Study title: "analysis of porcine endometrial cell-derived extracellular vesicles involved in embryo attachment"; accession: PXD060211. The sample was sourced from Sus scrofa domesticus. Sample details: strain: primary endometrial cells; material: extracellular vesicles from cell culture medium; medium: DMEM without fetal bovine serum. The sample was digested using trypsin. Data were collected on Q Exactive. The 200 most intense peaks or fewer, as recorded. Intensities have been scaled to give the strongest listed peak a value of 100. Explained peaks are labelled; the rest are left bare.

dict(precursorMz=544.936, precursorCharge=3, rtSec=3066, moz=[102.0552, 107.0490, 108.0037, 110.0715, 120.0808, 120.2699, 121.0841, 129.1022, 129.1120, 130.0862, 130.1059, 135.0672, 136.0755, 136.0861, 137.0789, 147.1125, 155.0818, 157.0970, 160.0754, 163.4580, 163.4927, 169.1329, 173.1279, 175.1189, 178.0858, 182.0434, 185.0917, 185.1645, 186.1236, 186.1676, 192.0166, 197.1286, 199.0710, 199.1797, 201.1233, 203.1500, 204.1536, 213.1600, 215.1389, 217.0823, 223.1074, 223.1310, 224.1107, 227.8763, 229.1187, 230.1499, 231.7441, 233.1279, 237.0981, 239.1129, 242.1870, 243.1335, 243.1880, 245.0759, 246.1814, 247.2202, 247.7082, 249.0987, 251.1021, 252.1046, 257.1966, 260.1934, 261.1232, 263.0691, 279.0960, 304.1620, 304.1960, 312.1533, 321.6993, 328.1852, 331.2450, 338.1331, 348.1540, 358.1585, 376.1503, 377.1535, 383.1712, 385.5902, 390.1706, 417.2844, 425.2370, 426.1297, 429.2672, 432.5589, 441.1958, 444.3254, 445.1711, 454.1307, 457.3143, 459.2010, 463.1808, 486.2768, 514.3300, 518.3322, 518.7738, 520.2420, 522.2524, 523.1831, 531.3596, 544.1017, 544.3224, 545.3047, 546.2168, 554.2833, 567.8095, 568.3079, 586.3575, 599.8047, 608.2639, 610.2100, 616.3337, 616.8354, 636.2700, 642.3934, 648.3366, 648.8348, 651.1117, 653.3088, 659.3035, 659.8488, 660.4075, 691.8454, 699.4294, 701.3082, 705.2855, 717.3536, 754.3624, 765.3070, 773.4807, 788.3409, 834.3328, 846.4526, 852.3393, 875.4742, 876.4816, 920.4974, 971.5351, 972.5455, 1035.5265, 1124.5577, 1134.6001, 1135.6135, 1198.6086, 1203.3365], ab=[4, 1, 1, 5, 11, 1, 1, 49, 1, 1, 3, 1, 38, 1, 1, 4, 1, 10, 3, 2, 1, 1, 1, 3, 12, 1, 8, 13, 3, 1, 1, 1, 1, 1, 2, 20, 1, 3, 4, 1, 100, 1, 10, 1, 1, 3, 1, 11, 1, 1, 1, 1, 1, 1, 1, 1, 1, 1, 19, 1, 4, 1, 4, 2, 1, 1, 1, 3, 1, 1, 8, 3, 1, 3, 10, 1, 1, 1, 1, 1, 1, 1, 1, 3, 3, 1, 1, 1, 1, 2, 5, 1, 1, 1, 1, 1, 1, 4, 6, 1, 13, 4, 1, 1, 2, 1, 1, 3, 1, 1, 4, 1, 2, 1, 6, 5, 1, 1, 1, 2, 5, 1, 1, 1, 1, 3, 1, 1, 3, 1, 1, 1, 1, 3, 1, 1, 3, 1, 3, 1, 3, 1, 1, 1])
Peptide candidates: no reliable match
Observed mass: 1631.786 Da